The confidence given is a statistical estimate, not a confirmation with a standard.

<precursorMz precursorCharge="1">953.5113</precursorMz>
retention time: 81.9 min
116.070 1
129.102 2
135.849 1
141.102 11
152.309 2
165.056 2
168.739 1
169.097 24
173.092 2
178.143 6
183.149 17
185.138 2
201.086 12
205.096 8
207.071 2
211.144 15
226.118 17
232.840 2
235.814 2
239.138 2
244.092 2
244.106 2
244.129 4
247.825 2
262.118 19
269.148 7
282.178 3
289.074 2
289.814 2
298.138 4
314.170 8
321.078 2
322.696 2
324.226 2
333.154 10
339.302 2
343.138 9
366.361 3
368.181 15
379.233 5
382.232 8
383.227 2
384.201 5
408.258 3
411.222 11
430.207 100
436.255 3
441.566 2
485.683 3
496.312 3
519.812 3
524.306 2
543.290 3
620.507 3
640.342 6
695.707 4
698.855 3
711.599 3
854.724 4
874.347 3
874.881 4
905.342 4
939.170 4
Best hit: AELPLPAGW
ID confidence: 99%
Also possible: n/a
Modified residues: none
Calculated mass: 952.5018 Da
Mass error: +2.3 ppm
Intensity explained: 68%
Bond coverage: 7 of 8
Protein match: Protein WWC3 (WWC3, Q9ULE0)
Protein positions: 57-65
Taxon: Homo sapiens
Observed mass: 952.504 Da
Residues whose order the peaks leave open: A1-E2
Marked peaks: 205.096 = y1, 262.118 = y2, 333.154 = y3, 430.207 = y4, 543.290 = y5, 640.342 = y6, 201.086 = b2, 314.170 = b3, 411.222 = b4, 524.306 = b5, 244.106 = y2-18, 173.092 = a2, 383.227 = a4, 496.312 = a5, 141.102 = int PA-28, 169.097 = int PA, 183.149 = int LP-28, 211.144 = int LP, 226.118 = int PAG, 282.178 = int LPA, 324.226 = int LPL, 379.233 = int PLPA, 436.255 = int PLPAG

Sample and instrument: Sampled organism(s): Homo sapiens. The sample: strain: C8166; material: T cell line cells; treatment: HIV-1 IIIB infection; extract: HLA class I-bound peptides (W6/32 immunoprecipitation). Data were acquired on peptides that had not been treated with a protease. Recorded on Orbitrap Fusion Lumos.